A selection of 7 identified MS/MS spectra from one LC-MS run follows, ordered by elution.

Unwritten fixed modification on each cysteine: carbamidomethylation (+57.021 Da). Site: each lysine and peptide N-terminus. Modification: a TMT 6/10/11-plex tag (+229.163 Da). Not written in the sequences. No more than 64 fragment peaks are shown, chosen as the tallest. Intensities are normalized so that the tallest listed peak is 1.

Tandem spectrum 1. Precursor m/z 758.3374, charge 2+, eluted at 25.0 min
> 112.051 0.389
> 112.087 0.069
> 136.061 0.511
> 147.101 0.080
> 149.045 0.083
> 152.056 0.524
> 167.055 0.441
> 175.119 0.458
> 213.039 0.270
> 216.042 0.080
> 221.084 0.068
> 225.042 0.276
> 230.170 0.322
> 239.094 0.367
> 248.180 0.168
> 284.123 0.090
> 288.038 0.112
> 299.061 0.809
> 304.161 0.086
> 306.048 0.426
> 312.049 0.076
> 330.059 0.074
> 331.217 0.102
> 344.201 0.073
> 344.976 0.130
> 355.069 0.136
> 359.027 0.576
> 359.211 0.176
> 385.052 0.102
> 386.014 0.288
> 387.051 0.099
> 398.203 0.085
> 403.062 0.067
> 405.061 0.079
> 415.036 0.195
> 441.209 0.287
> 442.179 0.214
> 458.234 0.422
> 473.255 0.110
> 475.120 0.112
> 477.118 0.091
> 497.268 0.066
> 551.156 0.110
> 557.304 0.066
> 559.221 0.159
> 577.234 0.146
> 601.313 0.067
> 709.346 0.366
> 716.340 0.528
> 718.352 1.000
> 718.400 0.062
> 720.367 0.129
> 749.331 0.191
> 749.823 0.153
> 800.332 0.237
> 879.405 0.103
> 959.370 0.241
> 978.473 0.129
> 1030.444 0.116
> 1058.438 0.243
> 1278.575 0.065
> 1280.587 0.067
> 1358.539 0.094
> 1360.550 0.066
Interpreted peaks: y1 +R (175.119), y2 +E (304.161), y4 +PG (458.234), y5 +V (557.304), y6 +Y[Phospho] (800.332), b1 +E (359.211), b2 +N (473.255), b3 +Q (601.313), b4 +D (716.340), b5 +Y[Phospho] (959.370), b6 +V (1058.438), y4-NH3 (441.209), a1 (331.217), a6 (1030.444), precursor-H3PO4++ (709.346), precursor-H2O++ (749.331), precursor-NH3++ (749.823), int. PGE (284.123), imm(R-NH3) (112.087), imm(Y(ph)) (216.042), intact tag (230.170)
Peptide candidates:
* ENQDY[Phospho]VPGER, probability 99%

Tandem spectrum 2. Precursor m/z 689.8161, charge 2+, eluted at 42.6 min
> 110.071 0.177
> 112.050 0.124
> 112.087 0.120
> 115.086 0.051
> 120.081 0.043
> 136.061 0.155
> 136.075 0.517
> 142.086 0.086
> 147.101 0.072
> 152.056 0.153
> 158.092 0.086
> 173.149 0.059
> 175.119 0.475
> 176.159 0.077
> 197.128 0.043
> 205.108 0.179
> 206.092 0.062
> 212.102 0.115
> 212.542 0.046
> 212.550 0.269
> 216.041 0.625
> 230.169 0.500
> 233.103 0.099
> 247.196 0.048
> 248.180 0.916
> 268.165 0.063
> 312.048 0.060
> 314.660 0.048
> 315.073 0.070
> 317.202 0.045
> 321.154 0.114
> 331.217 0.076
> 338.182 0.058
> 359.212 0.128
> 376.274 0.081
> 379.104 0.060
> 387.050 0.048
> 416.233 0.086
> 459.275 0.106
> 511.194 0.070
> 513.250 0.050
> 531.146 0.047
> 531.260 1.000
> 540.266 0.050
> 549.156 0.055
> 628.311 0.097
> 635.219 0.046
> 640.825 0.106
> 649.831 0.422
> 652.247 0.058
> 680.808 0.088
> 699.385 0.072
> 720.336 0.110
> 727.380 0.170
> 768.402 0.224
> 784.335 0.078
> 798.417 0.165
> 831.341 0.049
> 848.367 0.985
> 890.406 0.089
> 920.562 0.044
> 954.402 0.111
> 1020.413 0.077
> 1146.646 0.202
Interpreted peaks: y1 +R (175.119), y2 +Y (338.182), y4 +AY[Phospho] (652.247), y6 +PV (848.367), y8 +GD (1020.413), b1 +E (359.212), b2 +G (416.233), b3 +D (531.260), b4 +P (628.311), b5 +V (727.380), b6 +A (798.417), y1-NH3 (158.092), y2-NH3 (321.154), y4-NH3 (635.219), y6-NH3 (831.341), b3-H2O (513.250), a1 (331.217), a5 (699.385), precursor-H3PO4++ (640.825), precursor-H2O++ (680.808), int. PV (197.128), int. PVA (268.165), int. AY[Phospho] (315.073), int. PVAY[Phospho] (511.194), imm(R-NH3) (112.087), imm(Y) (136.075), imm(Y(ph)) (216.041), intact tag (230.169)
Peptide candidates:
* EGDPVAY[Phospho]YR, probability 98%

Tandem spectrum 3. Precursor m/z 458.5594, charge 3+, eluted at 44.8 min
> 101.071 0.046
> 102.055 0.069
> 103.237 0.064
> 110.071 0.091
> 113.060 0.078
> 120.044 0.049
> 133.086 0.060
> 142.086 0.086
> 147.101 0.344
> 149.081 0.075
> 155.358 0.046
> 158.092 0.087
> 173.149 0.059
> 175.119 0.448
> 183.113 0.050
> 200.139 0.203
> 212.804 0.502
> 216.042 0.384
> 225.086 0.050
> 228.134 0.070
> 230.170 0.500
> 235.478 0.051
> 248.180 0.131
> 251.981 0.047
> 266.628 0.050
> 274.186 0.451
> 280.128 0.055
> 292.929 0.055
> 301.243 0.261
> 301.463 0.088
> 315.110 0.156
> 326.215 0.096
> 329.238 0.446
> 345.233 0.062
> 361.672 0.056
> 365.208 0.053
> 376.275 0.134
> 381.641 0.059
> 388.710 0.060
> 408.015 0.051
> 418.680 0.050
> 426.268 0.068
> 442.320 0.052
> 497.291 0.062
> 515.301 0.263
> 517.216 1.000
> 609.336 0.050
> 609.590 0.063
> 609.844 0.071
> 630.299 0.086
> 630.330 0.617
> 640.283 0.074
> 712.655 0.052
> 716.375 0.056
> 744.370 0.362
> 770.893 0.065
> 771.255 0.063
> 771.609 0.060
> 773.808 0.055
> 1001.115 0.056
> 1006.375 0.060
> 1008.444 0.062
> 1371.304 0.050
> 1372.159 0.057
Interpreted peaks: y1 +R (175.119), y2 +V (274.186), y3 +Y[Phospho] (517.216), y4 +I (630.299), b1 +V (329.238), b3 +EG (515.301), b4 +D (630.330), b5 +N (744.370), y1-NH3 (158.092), b3-H2O (497.291), a1 (301.243), a5 (716.375), int. NI-CO (200.139), int. NI (228.134), imm(E) (102.055), imm(Y(ph)) (216.042), intact tag (230.170)
Peptide candidates:
* VEGDNIY[Phospho]VR, probability 99%

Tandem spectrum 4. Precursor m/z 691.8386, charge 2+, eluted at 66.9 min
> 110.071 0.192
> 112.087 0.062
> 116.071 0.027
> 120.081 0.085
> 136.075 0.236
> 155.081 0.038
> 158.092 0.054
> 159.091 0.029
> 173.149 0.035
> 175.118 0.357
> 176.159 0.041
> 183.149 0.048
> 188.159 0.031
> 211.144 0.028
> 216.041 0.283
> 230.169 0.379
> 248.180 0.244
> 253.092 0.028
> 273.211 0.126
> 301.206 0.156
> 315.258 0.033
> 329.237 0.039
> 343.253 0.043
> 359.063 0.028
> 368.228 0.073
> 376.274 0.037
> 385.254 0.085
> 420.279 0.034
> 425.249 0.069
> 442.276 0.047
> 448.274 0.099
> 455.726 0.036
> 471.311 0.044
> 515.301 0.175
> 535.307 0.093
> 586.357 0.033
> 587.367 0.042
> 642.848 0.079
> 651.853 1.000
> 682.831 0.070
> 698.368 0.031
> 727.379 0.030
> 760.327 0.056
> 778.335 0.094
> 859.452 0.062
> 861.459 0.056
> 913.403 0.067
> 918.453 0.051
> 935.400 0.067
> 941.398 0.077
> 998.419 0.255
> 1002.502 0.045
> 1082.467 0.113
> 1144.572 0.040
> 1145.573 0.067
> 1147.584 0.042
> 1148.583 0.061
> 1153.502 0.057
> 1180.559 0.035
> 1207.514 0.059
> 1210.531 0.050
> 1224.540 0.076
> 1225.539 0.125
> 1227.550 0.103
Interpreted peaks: y1 +R (175.118), y3 +PL (385.254), y4 +G (442.276), y7 +SY[Phospho]Y (935.400), y8 +F (1082.467), b1 +A (301.206), b2 +F (448.274), b3 +S (535.307), b4 +Y[Phospho] (778.335), b5 +Y (941.398), b6 +G (998.419), y1-NH3 (158.092), y3-NH3 (368.228), y4-NH3 (425.249), b4-H2O (760.327), a1 (273.211), a2 (420.279), a5 (913.403), precursor-H3PO4++ (642.848), precursor-H2O++ (682.831), imm(R-NH3) (112.087), imm(F) (120.081), imm(Y) (136.075), imm(Y(ph)) (216.041), intact tag (230.169)
Peptide candidates:
* AFSY[Phospho]YGPLR, probability 85%
* AFSYY[Phospho]GPLR, probability 10%
These differ only in where the modification sits.

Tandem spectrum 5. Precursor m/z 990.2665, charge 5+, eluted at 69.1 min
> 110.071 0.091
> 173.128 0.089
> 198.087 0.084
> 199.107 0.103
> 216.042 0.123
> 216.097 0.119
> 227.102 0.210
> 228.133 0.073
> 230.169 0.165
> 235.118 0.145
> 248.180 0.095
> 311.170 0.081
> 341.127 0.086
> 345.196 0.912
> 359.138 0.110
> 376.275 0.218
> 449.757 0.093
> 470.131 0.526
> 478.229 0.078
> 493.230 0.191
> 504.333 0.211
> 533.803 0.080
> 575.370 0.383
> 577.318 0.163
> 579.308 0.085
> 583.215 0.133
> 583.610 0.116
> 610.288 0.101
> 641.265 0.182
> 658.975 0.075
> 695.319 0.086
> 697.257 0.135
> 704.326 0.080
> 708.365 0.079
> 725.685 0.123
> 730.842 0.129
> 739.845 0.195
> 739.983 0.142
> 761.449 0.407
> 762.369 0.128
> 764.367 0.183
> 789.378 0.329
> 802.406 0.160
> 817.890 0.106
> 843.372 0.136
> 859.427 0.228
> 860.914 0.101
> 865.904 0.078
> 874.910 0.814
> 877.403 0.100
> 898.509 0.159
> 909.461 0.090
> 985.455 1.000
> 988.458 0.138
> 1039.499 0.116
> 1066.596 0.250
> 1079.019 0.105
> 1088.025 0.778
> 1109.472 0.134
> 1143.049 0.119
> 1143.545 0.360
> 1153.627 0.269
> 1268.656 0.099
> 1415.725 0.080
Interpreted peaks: y1 +K (376.275), y2 +Q (504.333), y3 +A (575.370), y4 +W (761.449), y5 +H (898.509), y5++ (449.757), y7 +PA (1066.596), y7++ (533.803), y8 +S (1153.627), y8++ (577.318), y9 +D (1268.656), y10 +F (1415.725), y10++ (708.365), y12++ +ST (802.406), y13++ +N (859.427), y16++ +TCV (1039.499), y17++ +P (1088.025), y17+++ (725.685), b1 +D (345.196), b3 +PH (579.308), b6 +YQD (985.455), b6++ (493.230), b8++ +PH (610.288), b10++ +ST (704.326), b11++ +A (739.845), b12++ +V (789.378), b13++ +G (817.890), b14++ +N (874.910), b14+++ (583.610), b16+++ +PE (658.975), b17++ +Y[Phospho] (1109.472), b17+++ (739.983), y17-H2O++ (1079.019), y18-H2O++ (1143.049), y18-NH3++ (1143.545), b10-H2O++ (695.319), b11-H2O++ (730.842), b14-H2O++ (865.904), int. NT-H2O (198.087), int. PT (199.107), int. NT (216.097), int. PE (227.102), int. LN (228.133), int. PH (235.118), int. PTC-H2O (341.127), int. PTC (359.138), int. PEY[Phospho] (470.131), int. PEY[Phospho]L (583.215), int. PHYQD (641.265), int. PEY[Phospho]LN (697.257), imm(H) (110.071), imm(Y(ph)) (216.042), intact tag (230.169)
Peptide candidates:
* DPHYQDPHSTAVGNPEY[Phospho]LNTVQPTCVNSTFDSPAHWAQK, probability 98%

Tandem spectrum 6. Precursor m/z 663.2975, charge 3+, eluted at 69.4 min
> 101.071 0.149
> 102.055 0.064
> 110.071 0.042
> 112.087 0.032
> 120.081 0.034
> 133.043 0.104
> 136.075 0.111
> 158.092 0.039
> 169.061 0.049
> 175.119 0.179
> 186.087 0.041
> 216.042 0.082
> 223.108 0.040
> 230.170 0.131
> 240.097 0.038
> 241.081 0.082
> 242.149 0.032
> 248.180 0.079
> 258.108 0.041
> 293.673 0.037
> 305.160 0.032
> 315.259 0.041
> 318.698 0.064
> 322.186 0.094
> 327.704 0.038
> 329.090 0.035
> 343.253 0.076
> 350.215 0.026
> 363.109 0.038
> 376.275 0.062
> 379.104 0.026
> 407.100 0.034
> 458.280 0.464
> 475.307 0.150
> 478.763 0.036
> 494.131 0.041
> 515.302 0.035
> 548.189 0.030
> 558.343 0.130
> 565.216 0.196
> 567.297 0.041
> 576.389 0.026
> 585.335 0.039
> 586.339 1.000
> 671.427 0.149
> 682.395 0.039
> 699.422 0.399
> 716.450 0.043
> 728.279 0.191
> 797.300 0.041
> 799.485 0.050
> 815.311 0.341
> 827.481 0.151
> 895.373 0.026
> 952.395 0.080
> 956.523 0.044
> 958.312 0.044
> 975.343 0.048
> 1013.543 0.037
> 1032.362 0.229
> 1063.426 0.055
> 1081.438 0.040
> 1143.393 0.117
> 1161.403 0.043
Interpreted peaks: y1 +R (175.119), y2 +F (322.186), y3 +Y[Phospho] (565.216), y4 +Y (728.279), y5 +S (815.311), y6 +C (975.343), y7 +G (1032.362), y8 +E (1161.403), b1 +I (343.253), b2 +D (458.280), b3 +Q (586.339), b4 +L (699.422), b5 +Q (827.481), b6 +E (956.523), b7 +G (1013.543), y1-NH3 (158.092), y2-NH3 (305.160), y3-NH3 (548.189), y5-H2O (797.300), y6-NH3 (958.312), y8-H2O (1143.393), b4-NH3 (682.395), a1 (315.259), a3 (558.343), a4 (671.427), a5 (799.485), int. QE-H2O (240.097), int. QL (242.149), int. QE (258.108), int. YY[Phospho]-CO (379.104), int. YY[Phospho] (407.100), int. SYY[Phospho] (494.131), imm(Q) (101.071), imm(E) (102.055), imm(R-NH3) (112.087), imm(F) (120.081), imm(C(cam)) (133.043), imm(Y) (136.075), imm(Y(ph)) (216.042), intact tag (230.170)
Peptide candidates:
* IDQLQEGCSYY[Phospho]FR, probability 98%

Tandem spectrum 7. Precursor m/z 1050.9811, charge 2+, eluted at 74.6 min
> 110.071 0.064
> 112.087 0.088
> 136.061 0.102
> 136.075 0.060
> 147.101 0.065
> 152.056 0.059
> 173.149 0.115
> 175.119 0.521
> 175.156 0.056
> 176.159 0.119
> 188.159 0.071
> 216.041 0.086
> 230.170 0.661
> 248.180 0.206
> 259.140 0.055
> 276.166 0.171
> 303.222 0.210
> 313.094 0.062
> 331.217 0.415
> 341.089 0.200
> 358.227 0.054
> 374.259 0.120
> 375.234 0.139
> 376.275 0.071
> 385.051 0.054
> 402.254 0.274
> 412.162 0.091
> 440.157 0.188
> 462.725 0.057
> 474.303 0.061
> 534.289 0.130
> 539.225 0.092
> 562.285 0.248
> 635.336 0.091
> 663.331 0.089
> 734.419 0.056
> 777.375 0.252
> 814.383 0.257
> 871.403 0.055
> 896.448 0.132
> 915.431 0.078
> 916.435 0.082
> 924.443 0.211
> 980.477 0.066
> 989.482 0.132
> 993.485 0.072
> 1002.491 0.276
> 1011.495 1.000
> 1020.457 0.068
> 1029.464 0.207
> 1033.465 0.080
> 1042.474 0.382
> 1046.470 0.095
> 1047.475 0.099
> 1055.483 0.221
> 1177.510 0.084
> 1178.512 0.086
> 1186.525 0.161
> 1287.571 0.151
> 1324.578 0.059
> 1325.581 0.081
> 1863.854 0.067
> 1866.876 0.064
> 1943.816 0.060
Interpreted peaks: y1 +R (175.119), y2 +T (276.166), y3 +V (375.234), y4 +V (474.303), y6 +PY[Phospho] (814.383), y7 +T (915.431), y8 +M (1046.470), y9 +M (1177.510), y10 +F (1324.578), b1 +T (331.217), b2 +A (402.254), b3 +C (562.285), b4 +T (663.331), b5 +N (777.375), b6 +F (924.443), b7 +M (1055.483), b8 +M (1186.525), b9 +T (1287.571), y2-NH3 (259.140), a1 (303.222), a2 (374.259), a3 (534.289), a4 (635.336), a6 (896.448), int. PY[Phospho]-CO (313.094), int. PY[Phospho] (341.089), int. PY[Phospho]V (440.157), int. PY[Phospho]VV (539.225), imm(R-NH3) (112.087), imm(Y) (136.075), imm(Y(ph)) (216.041), intact tag (230.170), y7 isotope (916.435), y8 isotope (1047.475), y9 isotope (1178.512), y10 isotope (1325.581)
Peptide candidates:
* TACTNFMMTPY[Phospho]VVTR, probability 99%

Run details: organism=Homo sapiens. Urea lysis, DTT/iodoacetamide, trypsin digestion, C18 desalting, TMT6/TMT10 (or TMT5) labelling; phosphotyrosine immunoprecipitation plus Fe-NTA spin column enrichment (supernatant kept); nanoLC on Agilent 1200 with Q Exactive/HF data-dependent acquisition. Conditions of this sample: strain: patient-derived xenograft line GBM12; material: glioblastoma xenograft tumour tissue; health: glioblastoma; method: TMT10plex labelling. Proteins were proteolysed with trypsin. The method of fragmentation was HCD.